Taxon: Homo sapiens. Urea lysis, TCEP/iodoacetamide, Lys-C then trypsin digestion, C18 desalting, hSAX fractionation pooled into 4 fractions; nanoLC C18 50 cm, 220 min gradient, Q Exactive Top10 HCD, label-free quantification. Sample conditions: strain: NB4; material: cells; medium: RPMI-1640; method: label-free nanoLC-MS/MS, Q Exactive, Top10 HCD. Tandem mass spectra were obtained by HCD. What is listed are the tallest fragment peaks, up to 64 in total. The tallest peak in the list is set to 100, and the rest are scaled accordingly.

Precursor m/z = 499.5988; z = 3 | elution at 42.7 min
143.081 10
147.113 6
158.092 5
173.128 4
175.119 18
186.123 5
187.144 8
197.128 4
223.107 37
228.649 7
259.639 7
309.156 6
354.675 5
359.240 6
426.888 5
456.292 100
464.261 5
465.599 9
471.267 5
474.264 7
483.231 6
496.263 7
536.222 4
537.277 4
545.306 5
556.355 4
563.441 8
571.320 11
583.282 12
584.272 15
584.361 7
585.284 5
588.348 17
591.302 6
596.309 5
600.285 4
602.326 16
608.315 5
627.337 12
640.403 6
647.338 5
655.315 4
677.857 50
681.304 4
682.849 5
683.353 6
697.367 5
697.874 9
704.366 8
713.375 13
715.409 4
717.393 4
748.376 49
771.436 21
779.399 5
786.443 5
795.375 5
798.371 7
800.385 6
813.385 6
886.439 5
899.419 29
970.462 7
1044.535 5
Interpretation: AATNRPN[Deamidated]SIDPALR
Estimated probability: 70%
Also possible: AATN[Deamidated]RPNSIDPALR, probability 25%
Protein match: Transitional endoplasmic reticulum ATPase (VCP, P55072)
Protein's organism: Homo sapiens
Precursor neutral mass: 1495.775 Da
Ion assignments for the leading candidate:
b2: 143.081
y1-NH3: 158.092
y1: 175.119
y4(2+): 228.649
b7-H2O(2+): 354.675
y3: 359.240
y4: 456.292
internal-NRPN[Deamidated]: 483.231
b5-H2O: 496.263
y5: 571.320
y11(2+): 627.337
y12(2+): 677.857
y13-H2O(2+): 704.366
y13(2+): 713.375
y7: 771.436
b8-H2O: 795.375
b8: 813.385